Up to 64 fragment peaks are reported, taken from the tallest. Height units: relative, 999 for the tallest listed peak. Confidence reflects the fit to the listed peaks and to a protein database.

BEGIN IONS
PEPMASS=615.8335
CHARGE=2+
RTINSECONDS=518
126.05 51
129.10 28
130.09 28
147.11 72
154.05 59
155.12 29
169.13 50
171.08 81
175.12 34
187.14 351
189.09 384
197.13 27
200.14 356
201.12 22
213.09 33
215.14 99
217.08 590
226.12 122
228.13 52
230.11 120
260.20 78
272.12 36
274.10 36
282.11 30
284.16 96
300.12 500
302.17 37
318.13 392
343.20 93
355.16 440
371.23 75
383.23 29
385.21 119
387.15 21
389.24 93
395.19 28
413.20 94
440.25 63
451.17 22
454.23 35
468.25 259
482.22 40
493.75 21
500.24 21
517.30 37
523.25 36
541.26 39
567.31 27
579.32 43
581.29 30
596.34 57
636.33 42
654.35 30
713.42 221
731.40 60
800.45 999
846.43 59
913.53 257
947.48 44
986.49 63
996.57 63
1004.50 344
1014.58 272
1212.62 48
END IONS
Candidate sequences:
1. SETISVPQEIK, 99%
Chemical formula: C53H91N13O20 | Theoretical neutral mass: 1229.6503 Da | Matched intensity: 69% | Bond coverage: 8 of 10
Annotation: 147.11 -> y1 +K | 260.20 -> y2 +I | 389.24 -> y3 +E | 517.30 -> y4 +Q | 713.42 -> y6 +VP | 800.45 -> y7 +S | 913.53 -> y8 +I | 1014.58 -> y9 +T | 217.08 -> b2 +SE | 318.13 -> b3 +T | 129.10 -> y1-H2O | 130.09 -> y1-NH3 | 371.23 -> y3-H2O | 596.34 -> y5-H2O | 996.57 -> y9-H2O | 300.12 -> b3-H2O | 413.20 -> b4-H2O | 500.24 -> b5-H2O | 189.09 -> a2 | 169.13 -> internal-VP-CO | 187.14 -> internal-TI-CO | 197.13 -> internal-VP | 201.12 -> internal-IS | 215.14 -> internal-TI | 226.12 -> internal-PQ | 284.16 -> internal-SVP | 302.17 -> internal-TIS | 355.16 -> internal-PQE | 454.23 -> internal-VPQE

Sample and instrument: Digestion of the proteins employed trypsin. These spectra were measured on Orbitrap Fusion Lumos.